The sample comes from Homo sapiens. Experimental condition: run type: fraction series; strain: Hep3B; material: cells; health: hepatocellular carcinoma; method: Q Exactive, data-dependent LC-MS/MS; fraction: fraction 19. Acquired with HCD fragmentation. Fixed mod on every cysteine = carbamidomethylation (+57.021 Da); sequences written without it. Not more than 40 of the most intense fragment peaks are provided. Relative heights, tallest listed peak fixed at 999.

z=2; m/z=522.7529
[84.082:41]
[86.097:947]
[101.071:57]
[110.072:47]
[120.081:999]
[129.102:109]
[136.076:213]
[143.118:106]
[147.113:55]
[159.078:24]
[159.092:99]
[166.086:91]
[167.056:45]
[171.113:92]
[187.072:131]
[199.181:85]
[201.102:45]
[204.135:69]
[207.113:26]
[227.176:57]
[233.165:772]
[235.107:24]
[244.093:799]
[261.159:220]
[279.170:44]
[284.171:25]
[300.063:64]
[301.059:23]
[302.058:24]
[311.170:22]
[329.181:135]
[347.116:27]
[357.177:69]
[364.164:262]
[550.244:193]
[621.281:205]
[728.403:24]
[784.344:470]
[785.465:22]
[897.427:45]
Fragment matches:
- imm K-NH3, 84.082
- imm L/I, 86.097
- imm F, 120.081
- y1-H2O, 129.102
- imm Y, 136.076
- y1, 147.113
- imm W, 159.092
- y2, 204.135
- YA-CO internal, 207.113
- a2, 233.165
- YA internal, 235.107
- b2, 261.159
- WC internal, 347.116
- y3, 364.164
- y4, 550.244
- y5, 621.281
- y6, 784.344
- y7, 897.427
Ranked matches:
* FLYAWCGK: very strong
Formula: C51H69N11O11S | Precursor error: +1.3 ppm | Backbone bonds with an ion: 7 of 7 | Protein match: ATP-dependent RNA helicase A (DHX9, Q08211) | Protein positions: 7-14 | Order taken from the database: none